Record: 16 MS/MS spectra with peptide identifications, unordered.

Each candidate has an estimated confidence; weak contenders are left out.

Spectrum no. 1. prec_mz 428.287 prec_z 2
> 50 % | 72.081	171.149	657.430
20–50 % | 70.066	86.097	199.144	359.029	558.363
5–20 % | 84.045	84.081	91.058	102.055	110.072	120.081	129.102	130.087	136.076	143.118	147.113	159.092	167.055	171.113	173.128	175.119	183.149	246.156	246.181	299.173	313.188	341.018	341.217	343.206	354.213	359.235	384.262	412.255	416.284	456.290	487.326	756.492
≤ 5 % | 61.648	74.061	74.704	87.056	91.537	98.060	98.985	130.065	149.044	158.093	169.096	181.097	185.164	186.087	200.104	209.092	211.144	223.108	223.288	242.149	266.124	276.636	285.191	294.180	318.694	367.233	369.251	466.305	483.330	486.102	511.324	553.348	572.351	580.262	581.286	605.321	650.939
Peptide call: VVVAAGLVK
Certainty: 0.99
Protein: Uncharacterized protein (SMACR_03000, A0A8S8ZX57)
Annotation:
- 147.113: y_1
- 246.181: y_2
- 416.284: y_4
- 487.326: y_5
- 558.363: y_6
- 657.430: y_7
- 756.492: y_8
- 199.144: b_2
- 369.251: b_4
- 129.102: y_1-H2O
- 130.087: y_1-NH3
- 171.149: a_2
- 143.118: internal VA-CO
- 171.113: internal VA
- 200.104: internal AAG
- 242.149: internal VAA
- 299.173: internal VAAG
- 313.188: internal AAGL
- 341.217: internal VVAA
- 72.081: immonium V
- 84.081: immonium K-NH3
- 86.097: immonium L/I

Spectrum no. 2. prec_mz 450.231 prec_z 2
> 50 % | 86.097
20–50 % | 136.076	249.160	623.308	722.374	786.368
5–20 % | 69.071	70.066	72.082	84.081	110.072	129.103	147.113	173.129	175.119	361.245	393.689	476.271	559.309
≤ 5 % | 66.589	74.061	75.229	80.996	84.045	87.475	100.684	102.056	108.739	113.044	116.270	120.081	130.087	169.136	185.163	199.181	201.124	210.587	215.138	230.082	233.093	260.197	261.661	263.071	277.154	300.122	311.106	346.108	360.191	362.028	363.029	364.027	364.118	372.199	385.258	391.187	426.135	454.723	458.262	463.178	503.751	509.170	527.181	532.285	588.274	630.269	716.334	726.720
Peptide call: IYM[Oxidation]DTIK
Certainty: 0.99
Protein: Eburicol 14-alpha-demethylase (SMACR_05737, A0A8S8ZRW9)
Annotation:
- 147.113: y_1
- 260.197: y_2
- 361.245: y_3
- 476.271: y_4
- 623.308: y_5
- 786.368: y_6
- 393.689: y_6^2
- 277.154: b_2
- 129.103: y_1-H2O
- 130.087: y_1-NH3
- 458.262: y_4-H2O
- 559.309: y_5-CH4SO
- 722.374: y_6-CH4SO
- 360.191: b_3-CH4SO
- 249.160: a_2
- 215.138: internal TI
- 263.071: internal M[Oxidation]D
- 311.106: internal YM[Oxidation]
- 346.108: internal M[Oxidation]DT-H2O
- 364.118: internal M[Oxidation]DT
- 426.135: internal YM[Oxidation]D
- 527.181: internal YM[Oxidation]DT
- 74.061: immonium T
- 84.081: immonium K-NH3
- 86.097: immonium L/I
- 136.076: immonium Y

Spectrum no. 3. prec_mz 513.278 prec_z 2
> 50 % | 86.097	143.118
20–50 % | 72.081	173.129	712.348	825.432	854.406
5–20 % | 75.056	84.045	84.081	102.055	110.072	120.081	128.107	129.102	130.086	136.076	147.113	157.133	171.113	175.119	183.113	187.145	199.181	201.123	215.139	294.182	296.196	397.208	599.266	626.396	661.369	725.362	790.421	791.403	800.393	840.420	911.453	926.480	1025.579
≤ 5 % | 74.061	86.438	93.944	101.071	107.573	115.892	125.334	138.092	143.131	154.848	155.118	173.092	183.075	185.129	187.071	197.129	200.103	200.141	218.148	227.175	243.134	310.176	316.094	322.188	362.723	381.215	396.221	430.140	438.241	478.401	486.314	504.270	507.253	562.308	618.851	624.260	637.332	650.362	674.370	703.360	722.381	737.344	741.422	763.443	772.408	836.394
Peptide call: VTLLSDSYK
Certainty: 0.99
Protein: 26S proteasome regulatory subunit 8 homolog (SMACR_04125, A0A8S8ZHT0)
Annotation:
- 147.113: y_1
- 310.176: y_2
- 397.208: y_3
- 599.266: y_5
- 712.348: y_6
- 825.432: y_7
- 926.480: y_8
- 201.123: b_2
- 129.102: y_1-H2O
- 130.086: y_1-NH3
- 183.113: b_2-H2O
- 296.196: b_3-H2O
- 173.129: a_2
- 504.270: parent-H2O^2
- 187.145: internal TL-CO
- 197.129: internal TL-H2O
- 199.181: internal LL-CO
- 215.139: internal TL
- 227.175: internal LL
- 72.081: immonium V
- 74.061: immonium T
- 84.081: immonium K-NH3
- 86.097: immonium L/I
- 136.076: immonium Y

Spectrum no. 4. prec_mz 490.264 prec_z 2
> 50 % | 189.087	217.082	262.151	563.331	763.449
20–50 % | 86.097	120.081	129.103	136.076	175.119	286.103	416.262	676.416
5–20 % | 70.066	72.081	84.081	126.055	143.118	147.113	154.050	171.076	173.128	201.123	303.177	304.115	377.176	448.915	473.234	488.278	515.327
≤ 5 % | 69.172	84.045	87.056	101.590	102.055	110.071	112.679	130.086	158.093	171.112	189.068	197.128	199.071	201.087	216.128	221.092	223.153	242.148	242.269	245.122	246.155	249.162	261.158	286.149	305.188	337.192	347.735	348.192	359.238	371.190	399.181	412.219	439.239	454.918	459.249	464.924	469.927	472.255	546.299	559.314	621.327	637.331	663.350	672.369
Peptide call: SESLFLQR
Certainty: 0.99
Protein: Large ribosomal subunit protein eL24-related N-terminal domain-containing protein (SMACR_02879, A0A8S8ZWC4)
Annotation:
- 175.119: y_1
- 303.177: y_2
- 416.262: y_3
- 563.331: y_4
- 676.416: y_5
- 763.449: y_6
- 217.082: b_2
- 304.115: b_3
- 158.093: y_1-NH3
- 286.149: y_2-NH3
- 546.299: y_4-NH3
- 199.071: b_2-H2O
- 286.103: b_3-H2O
- 189.087: a_2
- 173.128: internal SL-CO
- 201.123: internal SL
- 242.148: internal LQ
- 261.158: internal LF
- 348.192: internal SLF
- 84.045: immonium E-H2O
- 86.097: immonium L/I
- 102.055: immonium E
- 120.081: immonium F

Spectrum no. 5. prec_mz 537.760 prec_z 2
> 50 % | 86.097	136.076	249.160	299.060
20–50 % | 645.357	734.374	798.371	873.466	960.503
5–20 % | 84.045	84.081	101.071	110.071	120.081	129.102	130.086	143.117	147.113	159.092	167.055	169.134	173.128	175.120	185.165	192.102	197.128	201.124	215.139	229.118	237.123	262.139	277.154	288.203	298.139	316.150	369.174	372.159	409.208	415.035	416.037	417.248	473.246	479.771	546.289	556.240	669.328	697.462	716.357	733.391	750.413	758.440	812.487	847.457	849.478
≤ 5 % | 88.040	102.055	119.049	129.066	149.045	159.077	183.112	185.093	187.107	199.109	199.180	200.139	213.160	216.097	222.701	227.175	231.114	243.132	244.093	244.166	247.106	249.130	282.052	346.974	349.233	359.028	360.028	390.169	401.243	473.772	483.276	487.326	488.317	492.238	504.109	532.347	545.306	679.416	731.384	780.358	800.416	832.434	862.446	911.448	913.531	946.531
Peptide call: YIEIM[Oxidation]FDK
Certainty: 0.99
Protein: Uncharacterized protein (SMACR_04508, A0A8S8ZUT6)
Annotation:
- 147.113: y_1
- 262.139: y_2
- 409.208: y_3
- 556.240: y_4
- 669.328: y_5
- 798.371: y_6
- 911.448: y_7
- 277.154: b_2
- 129.102: y_1-H2O
- 130.086: y_1-NH3
- 734.374: y_6-CH4SO
- 780.358: y_6-H2O
- 847.457: y_7-CH4SO
- 249.160: a_2
- 372.159: internal EIM[Oxidation]-H2O
- 390.169: internal EIM[Oxidation]
- 84.045: immonium E-H2O
- 84.081: immonium K-NH3
- 86.097: immonium L/I
- 88.040: immonium D
- 102.055: immonium E
- 120.081: immonium F
- 136.076: immonium Y

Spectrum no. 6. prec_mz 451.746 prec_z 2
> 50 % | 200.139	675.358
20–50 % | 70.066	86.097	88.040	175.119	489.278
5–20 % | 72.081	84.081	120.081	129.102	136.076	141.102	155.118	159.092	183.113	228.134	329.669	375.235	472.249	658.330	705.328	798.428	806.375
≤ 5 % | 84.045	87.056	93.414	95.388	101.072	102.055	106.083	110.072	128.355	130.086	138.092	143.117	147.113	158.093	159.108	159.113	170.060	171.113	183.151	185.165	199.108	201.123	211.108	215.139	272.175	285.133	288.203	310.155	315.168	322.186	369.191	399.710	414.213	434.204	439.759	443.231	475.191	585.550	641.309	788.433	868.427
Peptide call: NLWNSLR
Certainty: 0.99
Protein: Uncharacterized protein (SMACR_05693, A0A8S8ZV98)
Annotation:
- 175.119: y_1
- 288.203: y_2
- 375.235: y_3
- 489.278: y_4
- 675.358: y_5
- 228.134: b_2
- 414.213: b_3
- 158.093: y_1-NH3
- 472.249: y_4-NH3
- 658.330: y_5-NH3
- 329.669: y_5-NH3^2
- 211.108: b_2-NH3
- 87.056: a_1
- 200.139: a_2
- 443.231: parent-NH3^2
- 183.113: internal SL-H2O
- 201.123: internal SL
- 315.168: internal NSL
- 86.097: immonium L/I
- 159.092: immonium W

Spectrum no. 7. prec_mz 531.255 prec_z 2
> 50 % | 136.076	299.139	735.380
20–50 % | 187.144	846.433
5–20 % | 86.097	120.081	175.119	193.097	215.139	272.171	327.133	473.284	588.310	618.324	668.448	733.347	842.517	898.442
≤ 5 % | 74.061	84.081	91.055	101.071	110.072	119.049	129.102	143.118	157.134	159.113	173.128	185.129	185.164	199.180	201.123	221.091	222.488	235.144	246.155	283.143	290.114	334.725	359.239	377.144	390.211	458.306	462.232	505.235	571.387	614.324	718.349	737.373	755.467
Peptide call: YYFDNIAR
Certainty: 0.99
Protein: GSA1 (gsa1, B3KYI8)
Annotation:
- 175.119: y_1
- 246.155: y_2
- 359.239: y_3
- 473.284: y_4
- 588.310: y_5
- 735.380: y_6
- 898.442: y_7
- 327.133: b_2
- 718.349: y_6-NH3
- 299.139: a_2
- 157.134: internal IA-CO
- 185.129: internal IA
- 377.144: internal FDN
- 86.097: immonium L/I
- 120.081: immonium F
- 136.076: immonium Y

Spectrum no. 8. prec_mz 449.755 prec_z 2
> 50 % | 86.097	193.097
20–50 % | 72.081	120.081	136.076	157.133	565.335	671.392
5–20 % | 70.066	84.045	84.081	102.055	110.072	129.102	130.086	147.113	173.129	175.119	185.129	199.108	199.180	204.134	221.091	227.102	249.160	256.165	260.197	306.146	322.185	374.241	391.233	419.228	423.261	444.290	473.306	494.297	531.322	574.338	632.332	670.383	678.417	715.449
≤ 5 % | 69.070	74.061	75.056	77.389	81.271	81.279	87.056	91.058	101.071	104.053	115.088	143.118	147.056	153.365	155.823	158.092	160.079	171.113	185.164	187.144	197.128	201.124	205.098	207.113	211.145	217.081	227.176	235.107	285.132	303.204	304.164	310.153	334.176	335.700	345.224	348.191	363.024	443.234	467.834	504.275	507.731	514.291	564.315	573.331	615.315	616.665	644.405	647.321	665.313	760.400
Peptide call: GYLAAYLK
Certainty: 0.99
Protein: Uncharacterized protein (SMACR_02120, A0A8S8ZT93)
Annotation:
- 147.113: y_1
- 260.197: y_2
- 423.261: y_3
- 494.297: y_4
- 565.335: y_5
- 678.417: y_6
- 221.091: b_2
- 334.176: b_3
- 129.102: y_1-H2O
- 130.086: y_1-NH3
- 193.097: a_2
- 157.133: internal LA-CO
- 185.129: internal LA
- 207.113: internal AY-CO
- 235.107: internal AY
- 256.165: internal LAA
- 306.146: internal AAY
- 348.191: internal YLA
- 419.228: internal YLAA
- 84.081: immonium K-NH3
- 86.097: immonium L/I
- 136.076: immonium Y

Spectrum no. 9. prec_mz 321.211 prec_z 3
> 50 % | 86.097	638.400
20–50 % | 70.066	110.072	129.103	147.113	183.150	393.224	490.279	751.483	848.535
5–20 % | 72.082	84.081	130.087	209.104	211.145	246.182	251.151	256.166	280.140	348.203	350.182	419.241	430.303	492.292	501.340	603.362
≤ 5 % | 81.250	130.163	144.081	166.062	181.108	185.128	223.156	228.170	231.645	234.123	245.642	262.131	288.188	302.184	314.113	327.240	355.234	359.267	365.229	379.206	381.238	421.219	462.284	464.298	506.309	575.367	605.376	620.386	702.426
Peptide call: LPLHAAIVK
Certainty: 0.99
Protein: Eburicol 14-alpha-demethylase (SMACR_05737, A0A8S8ZRW9)
Annotation:
- 147.113: y_1
- 246.182: y_2
- 359.267: y_3
- 430.303: y_4
- 501.340: y_5
- 638.400: y_6
- 751.483: y_7
- 848.535: y_8
- 211.145: b_2
- 603.362: b_6
- 302.184: b_6^2
- 129.103: y_1-H2O
- 130.087: y_1-NH3
- 228.170: y_2-H2O
- 183.150: a_2
- 575.367: a_6
- 181.108: internal HA-CO
- 185.128: internal AI
- 209.104: internal HA
- 223.156: internal LH-CO
- 251.151: internal LH
- 256.166: internal AAI
- 280.140: internal HAA
- 348.203: internal PLH
- 355.234: internal AAIV
- 393.224: internal LHAA
- 419.241: internal PLHA
- 490.279: internal PLHAA
- 70.066: immonium P
- 72.082: immonium V
- 84.081: immonium K-NH3
- 86.097: immonium L/I
- 110.072: immonium H

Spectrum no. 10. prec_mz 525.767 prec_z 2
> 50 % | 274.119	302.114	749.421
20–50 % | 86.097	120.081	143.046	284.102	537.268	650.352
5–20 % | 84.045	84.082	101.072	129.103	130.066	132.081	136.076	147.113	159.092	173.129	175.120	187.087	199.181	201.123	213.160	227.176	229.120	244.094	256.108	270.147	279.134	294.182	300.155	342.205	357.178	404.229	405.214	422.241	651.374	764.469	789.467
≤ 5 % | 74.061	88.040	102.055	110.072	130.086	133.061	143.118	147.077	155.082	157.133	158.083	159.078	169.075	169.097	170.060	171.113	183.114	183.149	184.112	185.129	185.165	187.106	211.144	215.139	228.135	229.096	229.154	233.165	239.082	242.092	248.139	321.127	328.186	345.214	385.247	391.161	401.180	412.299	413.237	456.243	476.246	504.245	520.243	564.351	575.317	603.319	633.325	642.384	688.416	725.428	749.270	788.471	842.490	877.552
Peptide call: DWVLDQFK
Certainty: 0.99
Protein: RNA helicase (SMACR_02116, A0A8S8ZMQ4)
Annotation:
- 147.113: y_1
- 294.182: y_2
- 422.241: y_3
- 537.268: y_4
- 650.352: y_5
- 749.421: y_6
- 302.114: b_2
- 401.180: b_3
- 129.103: y_1-H2O
- 130.086: y_1-NH3
- 404.229: y_3-H2O
- 405.214: y_3-NH3
- 520.243: y_4-NH3
- 633.325: y_5-NH3
- 284.102: b_2-H2O
- 88.040: a_1
- 274.119: a_2
- 185.165: internal VL-CO
- 201.123: internal LD-CO
- 213.160: internal VL
- 229.120: internal LD
- 244.094: internal DQ
- 328.186: internal VLD
- 357.178: internal LDQ
- 391.161: internal DQF
- 456.243: internal VLDQ
- 504.245: internal LDQF
- 84.045: immonium Q-NH3
- 84.082: immonium K-NH3
- 86.097: immonium L/I
- 101.072: immonium Q
- 120.081: immonium F
- 159.092: immonium W

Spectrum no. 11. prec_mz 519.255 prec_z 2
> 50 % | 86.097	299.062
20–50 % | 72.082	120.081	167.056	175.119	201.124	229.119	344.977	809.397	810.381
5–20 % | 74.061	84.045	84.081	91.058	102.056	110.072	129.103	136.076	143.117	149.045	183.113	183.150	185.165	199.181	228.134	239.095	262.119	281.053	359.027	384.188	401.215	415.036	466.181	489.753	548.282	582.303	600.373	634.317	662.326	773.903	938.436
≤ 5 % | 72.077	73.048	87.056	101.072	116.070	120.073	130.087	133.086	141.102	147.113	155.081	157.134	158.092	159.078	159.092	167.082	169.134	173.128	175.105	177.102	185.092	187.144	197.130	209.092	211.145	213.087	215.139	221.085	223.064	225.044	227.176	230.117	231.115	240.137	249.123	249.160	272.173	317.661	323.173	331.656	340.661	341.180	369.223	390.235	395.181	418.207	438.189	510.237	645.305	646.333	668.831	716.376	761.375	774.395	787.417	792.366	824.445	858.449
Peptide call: VEFNFPER
Certainty: 0.99
Protein: Phospholipid/glycerol acyltransferase domain-containing protein (SMACR_05137, A0A8S8ZN09)
Annotation:
- 175.119: y_1
- 401.215: y_3
- 548.282: y_4
- 662.326: y_5
- 809.397: y_6
- 938.436: y_7
- 229.119: b_2
- 158.092: y_1-NH3
- 384.188: y_3-NH3
- 645.305: y_5-NH3
- 792.366: y_6-NH3
- 201.124: a_2
- 72.082: immonium V
- 84.045: immonium E-H2O
- 87.056: immonium N
- 102.056: immonium E
- 120.081: immonium F

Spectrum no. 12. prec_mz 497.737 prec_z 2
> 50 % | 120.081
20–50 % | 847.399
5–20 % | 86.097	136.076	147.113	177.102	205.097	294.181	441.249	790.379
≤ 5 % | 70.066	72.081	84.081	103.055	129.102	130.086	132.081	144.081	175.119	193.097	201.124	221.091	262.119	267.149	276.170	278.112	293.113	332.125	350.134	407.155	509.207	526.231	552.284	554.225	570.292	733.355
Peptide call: FGGYEFFK
Certainty: 0.99
Annotation:
- 147.113: y_1
- 294.181: y_2
- 441.249: y_3
- 570.292: y_4
- 733.355: y_5
- 790.379: y_6
- 847.399: y_7
- 205.097: b_2
- 262.119: b_3
- 554.225: b_5
- 129.102: y_1-H2O
- 130.086: y_1-NH3
- 276.170: y_2-H2O
- 552.284: y_4-H2O
- 177.102: a_2
- 526.231: a_5
- 193.097: internal GY-CO
- 221.091: internal GY
- 278.112: internal GGY
- 293.113: internal YE
- 332.125: internal GYE-H2O
- 350.134: internal GYE
- 407.155: internal GGYE
- 84.081: immonium K-NH3
- 120.081: immonium F
- 136.076: immonium Y

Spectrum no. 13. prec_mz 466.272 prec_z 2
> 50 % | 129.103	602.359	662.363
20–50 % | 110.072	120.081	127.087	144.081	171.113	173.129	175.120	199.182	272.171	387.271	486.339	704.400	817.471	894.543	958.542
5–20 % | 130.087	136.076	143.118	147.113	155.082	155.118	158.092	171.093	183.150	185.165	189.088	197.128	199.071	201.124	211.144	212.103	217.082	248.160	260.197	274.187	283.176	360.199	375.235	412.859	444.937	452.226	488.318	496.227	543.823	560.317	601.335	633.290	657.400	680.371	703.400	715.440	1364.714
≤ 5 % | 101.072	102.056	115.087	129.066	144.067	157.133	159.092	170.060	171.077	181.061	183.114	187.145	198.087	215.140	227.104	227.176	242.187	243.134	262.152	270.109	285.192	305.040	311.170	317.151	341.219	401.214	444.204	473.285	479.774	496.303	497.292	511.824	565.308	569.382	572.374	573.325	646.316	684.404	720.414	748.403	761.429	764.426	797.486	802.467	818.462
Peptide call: AGSINILSR with an M+1 precursor
Certainty: 0.90
Annotation:
- 175.120: y_1
- 262.152: y_2
- 375.235: y_3
- 488.318: y_4
- 602.359: y_5
- 715.440: y_6
- 802.467: y_7
- 129.066: b_2
- 158.092: y_1-NH3
- 198.087: b_3-H2O
- 311.170: b_4-H2O
- 101.072: a_2

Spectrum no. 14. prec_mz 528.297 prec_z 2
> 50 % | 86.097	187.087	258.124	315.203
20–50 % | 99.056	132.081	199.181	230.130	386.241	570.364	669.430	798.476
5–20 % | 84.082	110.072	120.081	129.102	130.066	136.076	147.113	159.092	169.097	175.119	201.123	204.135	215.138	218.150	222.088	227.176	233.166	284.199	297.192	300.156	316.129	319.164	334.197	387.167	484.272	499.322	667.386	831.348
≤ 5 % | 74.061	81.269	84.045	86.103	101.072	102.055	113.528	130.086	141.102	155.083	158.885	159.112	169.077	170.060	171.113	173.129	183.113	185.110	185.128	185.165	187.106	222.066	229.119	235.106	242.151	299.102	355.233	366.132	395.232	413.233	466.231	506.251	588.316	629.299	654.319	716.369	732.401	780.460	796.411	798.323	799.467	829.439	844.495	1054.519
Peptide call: AWEVALAPAK
Certainty: 0.99
Protein: ER membrane protein complex subunit 4 (SMACR_07170, A0A8S8ZTP7)
Annotation:
- 147.113: y_1
- 218.150: y_2
- 315.203: y_3
- 386.241: y_4
- 499.322: y_5
- 570.364: y_6
- 669.430: y_7
- 798.476: y_8
- 258.124: b_2
- 387.167: b_3
- 129.102: y_1-H2O
- 130.086: y_1-NH3
- 201.123: y_2-NH3
- 297.192: y_3-H2O
- 780.460: y_8-H2O
- 230.130: a_2
- 141.102: internal AP-CO
- 169.097: internal AP
- 171.113: internal VA
- 185.128: internal AL
- 229.119: internal EV
- 284.199: internal VAL
- 300.156: internal EVA
- 316.129: internal WE
- 355.233: internal VALA
- 84.045: immonium E-H2O
- 84.082: immonium K-NH3
- 86.097: immonium L/I
- 102.055: immonium E
- 159.092: immonium W

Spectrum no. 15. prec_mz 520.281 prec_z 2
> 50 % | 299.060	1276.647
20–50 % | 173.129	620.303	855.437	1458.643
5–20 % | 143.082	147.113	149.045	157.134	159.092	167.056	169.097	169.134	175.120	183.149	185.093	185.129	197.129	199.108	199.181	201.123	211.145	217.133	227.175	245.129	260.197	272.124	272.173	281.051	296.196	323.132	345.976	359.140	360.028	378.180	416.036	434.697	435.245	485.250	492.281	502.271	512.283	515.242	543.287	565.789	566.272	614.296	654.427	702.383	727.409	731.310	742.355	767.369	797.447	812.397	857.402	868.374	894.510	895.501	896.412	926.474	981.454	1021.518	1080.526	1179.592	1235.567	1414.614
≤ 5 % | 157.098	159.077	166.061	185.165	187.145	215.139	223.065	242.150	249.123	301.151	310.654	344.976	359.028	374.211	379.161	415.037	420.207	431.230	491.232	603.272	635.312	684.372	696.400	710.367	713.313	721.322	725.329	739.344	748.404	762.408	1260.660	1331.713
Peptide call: LALQEFYR
Certainty: 0.90
Protein: SYG1 protein (SMACR_04393, A0A8S8ZPV4)
Annotation:
- 175.120: y_1
- 485.250: y_3
- 614.296: y_4
- 742.355: y_5
- 855.437: y_6
- 926.474: y_7
- 185.129: b_2
- 702.383: b_6
- 725.329: y_5-NH3
- 684.372: b_6-H2O
- 157.134: a_2

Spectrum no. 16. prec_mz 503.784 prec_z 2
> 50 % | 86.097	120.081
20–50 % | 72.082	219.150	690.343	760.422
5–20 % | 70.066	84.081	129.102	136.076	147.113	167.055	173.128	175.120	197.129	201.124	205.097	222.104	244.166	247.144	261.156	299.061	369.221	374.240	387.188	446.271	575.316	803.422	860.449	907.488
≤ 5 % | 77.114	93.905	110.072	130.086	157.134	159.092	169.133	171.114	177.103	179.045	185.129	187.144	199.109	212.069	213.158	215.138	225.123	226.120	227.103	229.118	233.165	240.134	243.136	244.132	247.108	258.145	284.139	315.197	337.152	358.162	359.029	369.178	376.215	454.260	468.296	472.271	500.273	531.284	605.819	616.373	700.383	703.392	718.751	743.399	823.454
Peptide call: VFGSLELNK
Certainty: 0.99
Protein: Endoplasmic reticulum-Golgi intermediate compartment protein (SMACR_05593, A0A8S8ZJM1)
Annotation:
- 147.113: y_1
- 261.156: y_2
- 374.240: y_3
- 616.373: y_5
- 703.392: y_6
- 760.422: y_7
- 907.488: y_8
- 247.144: b_2
- 860.449: b_8
- 129.102: y_1-H2O
- 130.086: y_1-NH3
- 244.132: y_2-NH3
- 243.136: y_4-H2O^2
- 743.399: y_7-NH3
- 219.150: a_2
- 173.128: internal SL-CO
- 177.103: internal FG-CO
- 201.124: internal SL
- 205.097: internal FG
- 240.134: internal GSL-H2O
- 258.145: internal GSL
- 387.188: internal GSLE
- 72.082: immonium V
- 84.081: immonium K-NH3
- 86.097: immonium L/I
- 120.081: immonium F

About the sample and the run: The sample was prepared from Sordaria macrospora. Digestion was done with trypsin. The measurements were made on Q Exactive HF. Multiply charged fragments may be listed at their singly charged m/z, since the data were charge-deconvoluted.